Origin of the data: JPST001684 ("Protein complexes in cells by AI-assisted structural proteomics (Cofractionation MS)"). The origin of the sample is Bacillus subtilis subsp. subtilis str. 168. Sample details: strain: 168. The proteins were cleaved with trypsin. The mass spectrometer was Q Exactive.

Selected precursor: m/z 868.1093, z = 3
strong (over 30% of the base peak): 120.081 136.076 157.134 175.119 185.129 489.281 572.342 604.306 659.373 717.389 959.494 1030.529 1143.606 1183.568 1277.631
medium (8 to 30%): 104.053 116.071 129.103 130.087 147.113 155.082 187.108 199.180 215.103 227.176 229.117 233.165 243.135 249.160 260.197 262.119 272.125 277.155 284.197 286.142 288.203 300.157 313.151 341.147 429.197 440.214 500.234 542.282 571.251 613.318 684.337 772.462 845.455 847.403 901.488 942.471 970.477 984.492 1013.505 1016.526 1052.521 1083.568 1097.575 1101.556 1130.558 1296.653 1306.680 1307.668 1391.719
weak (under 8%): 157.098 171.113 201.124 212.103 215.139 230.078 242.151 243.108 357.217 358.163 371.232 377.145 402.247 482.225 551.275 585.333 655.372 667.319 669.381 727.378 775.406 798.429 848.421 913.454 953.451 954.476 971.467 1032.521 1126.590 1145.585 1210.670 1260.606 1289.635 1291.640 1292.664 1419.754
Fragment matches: 175.119 [y1]; 288.203 [y2]; 402.247 [y3]; 489.281 [y4]; 604.306 [y5]; 717.389 [y6]; 845.455 [y7]; 959.494 [y8]; 1030.529 [y9]; 1143.606 [y10]; 1306.680 [y11]; 1419.754 [y12]; 215.103 [b2]; 272.125 [b3]; 500.234 [b5]; 613.318 [b6]; 953.451 [b9]; 1052.521 [b10]; 1183.568 [b11]; 1296.653 [b12]; 942.471 [y8-NH3]; 1013.505 [y9-NH3]; 1126.590 [y10-NH3]; 1289.635 [y11-NH3]; 482.225 [b5-H2O]; 187.108 [a2]; 157.134 [internal IA-CO]; 171.113 [internal GL]; 185.129 [internal IA]; 201.124 [internal LD-CO]; 212.103 [internal PN]; 229.117 [internal LD]; 242.151 [internal QI]; 243.108 [internal NQ]; 249.160 [internal LY-CO]; 277.155 [internal LY]; 286.142 [internal GLD]; 341.147 [internal PNE]; 429.197 [internal E(+14.02)GLD]; 440.214 [internal DIPN]; 571.251 [internal PNEVM]; 684.337 [internal PNEVML]; 104.053 [M immonium]; 136.076 [Y immonium]
Interpretation: AE(+14.02)GLDIPNEVMLYIANQIDSNIR
Posterior probability: 85%
Mods: methylation on E2; Elemental formula: C113H184N30O38S; Precursor mass error: -1.8 ppm; Share of listed intensity explained: 57%; Protein match: Chromosomal replication initiator protein DnaA (dnaA, P05648); Taxon: Bacillus subtilis; Precursor neutral mass: 2601.306 Da; Order not shown by the fragments: A1-E2, L4-D5, P7-E9